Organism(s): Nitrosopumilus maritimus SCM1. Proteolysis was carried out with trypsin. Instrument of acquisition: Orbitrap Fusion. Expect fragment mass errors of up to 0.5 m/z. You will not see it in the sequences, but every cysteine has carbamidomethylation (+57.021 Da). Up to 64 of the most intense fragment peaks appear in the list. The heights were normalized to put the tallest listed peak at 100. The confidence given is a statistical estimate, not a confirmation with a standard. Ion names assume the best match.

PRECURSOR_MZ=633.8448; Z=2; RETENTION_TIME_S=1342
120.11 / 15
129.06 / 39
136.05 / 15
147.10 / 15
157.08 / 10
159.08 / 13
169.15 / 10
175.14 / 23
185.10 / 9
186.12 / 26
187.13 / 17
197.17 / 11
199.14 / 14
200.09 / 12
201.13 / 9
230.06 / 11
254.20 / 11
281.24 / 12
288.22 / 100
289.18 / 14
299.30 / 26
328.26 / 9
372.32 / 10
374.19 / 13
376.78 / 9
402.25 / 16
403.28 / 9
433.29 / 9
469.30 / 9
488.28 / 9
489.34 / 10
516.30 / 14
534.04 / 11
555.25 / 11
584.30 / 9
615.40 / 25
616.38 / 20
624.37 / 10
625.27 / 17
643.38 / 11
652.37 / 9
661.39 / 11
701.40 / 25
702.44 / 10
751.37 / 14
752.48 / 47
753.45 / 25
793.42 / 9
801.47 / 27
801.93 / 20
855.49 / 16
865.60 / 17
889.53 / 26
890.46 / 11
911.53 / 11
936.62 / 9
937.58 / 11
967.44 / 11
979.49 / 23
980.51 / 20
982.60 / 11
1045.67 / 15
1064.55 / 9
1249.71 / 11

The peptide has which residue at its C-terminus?
Arginine, written R.

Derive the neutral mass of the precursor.
The m/z less the proton mass (1.00728), all multiplied by 2, is 1265.675 Da.

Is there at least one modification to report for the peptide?
Modifications to report: none.

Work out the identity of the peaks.
175.14 [y1]; 288.22 [y2]; 403.28 [y3]; 516.30 [y4]; 615.40 [y5]; 752.48 [y6]; 865.60 [y7]; 187.13 [b2]; 402.25 [b4]; 652.37 [b6]; 751.37 [b7]; 979.49 [b9]; 157.08 [y1-H2O]; 169.15 [b2-H2O]; 159.08 [a2]; 374.19 [a4]; 1064.55 [a10]; 753.45 [y6 isotope]

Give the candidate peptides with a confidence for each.
GENTLHVIDLR (prob. 0.99)

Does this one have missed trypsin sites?
No, none.